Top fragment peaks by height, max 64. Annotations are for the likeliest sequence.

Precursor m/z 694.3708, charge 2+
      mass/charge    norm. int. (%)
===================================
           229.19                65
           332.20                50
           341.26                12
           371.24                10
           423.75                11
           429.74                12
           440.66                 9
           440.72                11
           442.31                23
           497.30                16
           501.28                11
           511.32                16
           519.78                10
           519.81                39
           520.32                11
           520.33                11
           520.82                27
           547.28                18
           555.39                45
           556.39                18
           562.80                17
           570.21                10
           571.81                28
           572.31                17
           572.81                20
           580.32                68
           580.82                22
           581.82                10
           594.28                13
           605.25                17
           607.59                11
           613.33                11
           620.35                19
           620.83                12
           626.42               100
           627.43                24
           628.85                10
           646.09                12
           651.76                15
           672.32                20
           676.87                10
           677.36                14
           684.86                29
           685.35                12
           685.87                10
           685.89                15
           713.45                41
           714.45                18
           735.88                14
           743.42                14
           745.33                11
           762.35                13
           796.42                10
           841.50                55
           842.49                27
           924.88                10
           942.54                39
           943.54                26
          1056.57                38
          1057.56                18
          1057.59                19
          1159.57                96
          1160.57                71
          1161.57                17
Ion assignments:
229.19: y_2
332.20: y_3
341.26: b_3
442.31: b_4
547.28: y_5
555.39: b_5
556.39: b_5 M+1
580.32: b_11²⁺
626.42: b_6
627.43: b_6 M+1
685.35: precursor-H2O²⁺
713.45: b_7
714.45: b_7 M+1
745.33: y_7-NH3
762.35: y_7
841.50: b_8
842.49: b_8 M+1
942.54: b_9
943.54: b_9 M+1
1056.57: b_10
1057.56: b_10 M+1
1159.57: b_11
1160.57: y_11
1161.57: y_11 M+1
Proposed peptide: RAITIASQTNCPL [99%]
Mods: none
Calculated mass: 1386.7289 Da
Matched intensity: 60%
Backbone bonds with an ion: 10 of 12
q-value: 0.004
Residues the ladder does not order: R1-A2, P12-L13

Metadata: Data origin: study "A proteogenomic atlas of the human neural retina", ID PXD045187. Sample from Homo sapiens. The sample: material: neural retina; clinical group: healthy (no visual impairment). Peptides were produced with chymotrypsin as the protease. Run on timsTOF Pro 2. The fragment scans are low resolution (about ±0.5 m/z).